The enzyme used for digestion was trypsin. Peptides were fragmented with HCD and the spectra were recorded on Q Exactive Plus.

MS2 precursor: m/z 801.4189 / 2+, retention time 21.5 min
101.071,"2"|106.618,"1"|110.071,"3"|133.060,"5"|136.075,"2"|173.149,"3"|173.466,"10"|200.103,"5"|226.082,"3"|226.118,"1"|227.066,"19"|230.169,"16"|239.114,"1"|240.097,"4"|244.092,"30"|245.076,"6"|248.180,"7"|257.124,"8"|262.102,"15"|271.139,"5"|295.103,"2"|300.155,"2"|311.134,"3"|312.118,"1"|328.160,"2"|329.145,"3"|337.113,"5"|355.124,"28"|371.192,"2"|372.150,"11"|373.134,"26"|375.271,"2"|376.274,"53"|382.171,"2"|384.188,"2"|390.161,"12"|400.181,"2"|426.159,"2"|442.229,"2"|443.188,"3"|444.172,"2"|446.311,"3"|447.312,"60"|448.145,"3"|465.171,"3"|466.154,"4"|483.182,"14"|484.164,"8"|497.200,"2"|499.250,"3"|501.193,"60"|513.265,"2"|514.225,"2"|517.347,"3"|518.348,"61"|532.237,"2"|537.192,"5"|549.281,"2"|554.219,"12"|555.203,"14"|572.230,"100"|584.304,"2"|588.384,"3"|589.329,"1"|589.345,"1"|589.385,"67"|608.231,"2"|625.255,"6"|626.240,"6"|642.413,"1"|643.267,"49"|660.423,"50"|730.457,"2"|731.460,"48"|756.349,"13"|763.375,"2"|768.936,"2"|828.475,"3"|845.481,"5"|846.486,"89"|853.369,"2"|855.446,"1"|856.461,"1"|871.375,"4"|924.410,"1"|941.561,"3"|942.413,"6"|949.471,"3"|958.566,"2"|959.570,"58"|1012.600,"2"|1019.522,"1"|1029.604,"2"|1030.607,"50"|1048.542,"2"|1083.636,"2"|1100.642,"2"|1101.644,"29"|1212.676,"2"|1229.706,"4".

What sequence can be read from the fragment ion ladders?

A precursor at m/z 801.4189 with charge 2+ means a neutral mass of 1600.823 Da.

Reading the y ions from the C-terminus, with water plus a proton (19.018) as the start:
y1 376.274: +357.256 = K(+229.16)
y2 447.312: +71.038 = A
y3 518.348: +71.036 = A
y4 589.385: +71.037 = A
y5 660.423: +71.038 = A
y6 731.460: +71.037 = A
y7 846.486: +115.026 = D
y8 959.570: +113.084 = L/I
y9 1030.607: +71.037 = A
y10 1101.644: +71.037 = A
y11 1229.706: +128.062 = Q
Taking the last y ion from MH+ leaves 372.12 = a gap, not read here

Here is the b series, read from the N-terminus and starting from a proton (1.007):
b2 245.076: +244.069 = tentatively D + E, or M(+15.99) + P, order unknown
b3 373.134: +128.058 = Q
b4 501.193: +128.059 = Q
b5 572.230: +71.037 = A
b6 643.267: +71.037 = A
b7 756.349: +113.082 = L/I
b8 871.375: +115.026 = D
b9 942.413: +71.038 = A

So far the sequence reads [gap 244.069]QQAALDAAAAAK[TMT6plex], with masses in place of the unread parts. L stands for leucine or isoleucine, which have the same mass.

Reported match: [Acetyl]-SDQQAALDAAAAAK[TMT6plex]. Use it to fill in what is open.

244.069: [Acetyl]-SD, 244.070 by calculation
The whole peptide comes to 1600.826 Da, against 1600.823 measured.

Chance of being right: 0.99
Peak labels: y1 at 376.274, y2 at 447.312, y3 at 518.348, y4 at 589.385, y5 at 660.423, y6 at 731.460, y7 at 846.486, y8 at 959.570, y9 at 1030.607, y10 at 1101.644, y11 at 1229.706, b2 at 245.076, b3 at 373.134, b4 at 501.193, b5 at 572.230, b6 at 643.267, b7 at 756.349, b8 at 871.375, b9 at 942.413, y7-H2O at 828.475, y8-H2O at 941.561, y9-H2O at 1012.600, y10-H2O at 1083.636, y11-NH3 at 1212.676, b2-H2O at 227.066, b3-H2O at 355.124, b4-H2O at 483.182, b4-NH3 at 484.164, b5-H2O at 554.219, b5-NH3 at 555.203, b6-H2O at 625.255, b6-NH3 at 626.240, b8-H2O at 853.369, b9-H2O at 924.410, QA internal at 200.103, DQ internal at 244.092, QQ internal at 257.124, QAA internal at 271.139, ALD internal at 300.155, QQA internal at 328.160, DAAA internal at 329.145, AALD internal at 371.192, DQQ internal at 372.150, DQQA internal at 443.188, immonium Q at 101.071, tag ion at 230.169